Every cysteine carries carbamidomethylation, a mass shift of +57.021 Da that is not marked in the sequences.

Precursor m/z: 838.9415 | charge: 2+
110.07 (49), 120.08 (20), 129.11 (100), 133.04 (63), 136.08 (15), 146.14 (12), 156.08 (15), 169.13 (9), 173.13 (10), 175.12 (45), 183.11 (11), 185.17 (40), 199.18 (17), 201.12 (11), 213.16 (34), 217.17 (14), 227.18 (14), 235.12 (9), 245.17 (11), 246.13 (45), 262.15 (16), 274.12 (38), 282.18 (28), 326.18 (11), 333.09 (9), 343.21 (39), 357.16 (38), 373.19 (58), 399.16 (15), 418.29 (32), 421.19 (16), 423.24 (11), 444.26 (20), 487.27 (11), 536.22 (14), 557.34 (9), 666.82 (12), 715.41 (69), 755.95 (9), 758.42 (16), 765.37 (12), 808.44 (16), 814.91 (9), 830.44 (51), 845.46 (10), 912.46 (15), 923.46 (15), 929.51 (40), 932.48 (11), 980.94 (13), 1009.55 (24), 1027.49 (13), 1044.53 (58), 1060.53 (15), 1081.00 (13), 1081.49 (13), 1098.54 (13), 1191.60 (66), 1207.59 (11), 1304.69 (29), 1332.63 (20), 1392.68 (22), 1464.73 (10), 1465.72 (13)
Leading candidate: VLCLFDVDGTLTPAR, 99%
PTMs: only the fixed ones
Elemental formula: C74H121N19O23S
Cleavages seen: 11 of 14
Residues the ladder does not order: V1-L2, G9-T10, P13-A14
Annotated peaks:
110.07 49 none
120.08 20 F immonium
129.11 100 none
133.04 63 C(cam) immonium
136.08 15 none
146.14 12 none
156.08 15 none
169.13 9 none
173.13 10 none
175.12 45 y1
183.11 11 none
185.17 40 a2
199.18 17 none
201.12 11 none
213.16 34 b2
217.17 14 none
227.18 14 none
235.12 9 none
245.17 11 none
246.13 45 internal-LC-CO
262.15 16 none
274.12 38 internal-LC
282.18 28 none
326.18 11 y3-NH3
333.09 9 none
343.21 39 y3
357.16 38 none
373.19 58 b3
399.16 15 none
418.29 32 none
421.19 16 internal-CLF
423.24 11 none
444.26 20 y4
487.27 11 none
536.22 14 internal-CLFD
557.34 9 y5
666.82 12 none
715.41 69 y7
755.95 9 none
758.42 16 none
765.37 12 none
808.44 16 none
814.91 9 none
830.44 51 y8
845.46 10 none
912.46 15 none
923.46 15 none
929.51 40 y9
932.48 11 none
980.94 13 none
1009.55 24 none
1027.49 13 none
1044.53 58 y10
1060.53 15 none
1081.00 13 none
1081.49 13 none
1098.54 13 none
1191.60 66 y11
1207.59 11 none
1304.69 29 y12
1332.63 20 none
1392.68 22 none
1464.73 10 none
1465.72 13 none
Probable second peptide in the scan: CPVTVCGDVHGQFHDLMELFR (3+), giving 357.16 is b3, 808.44 is y6, 923.46 is y7, 1060.53 is y8, 1207.59 is y9, 1392.68 is y11

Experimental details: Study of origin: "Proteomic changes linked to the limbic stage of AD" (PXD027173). The sample material stems from Homo sapiens. Sample conditions: material: brain tissue, entorhinal cortex; clinical group: Alzheimer's disease (Braak stage III-IV); extract: NAS-d3 chemical acetylation, unenriched peptides (global proteome and acetylome). Proteins were proteolysed with trypsin. The spectra come from Q Exactive HF, and fragmentation was by HCD.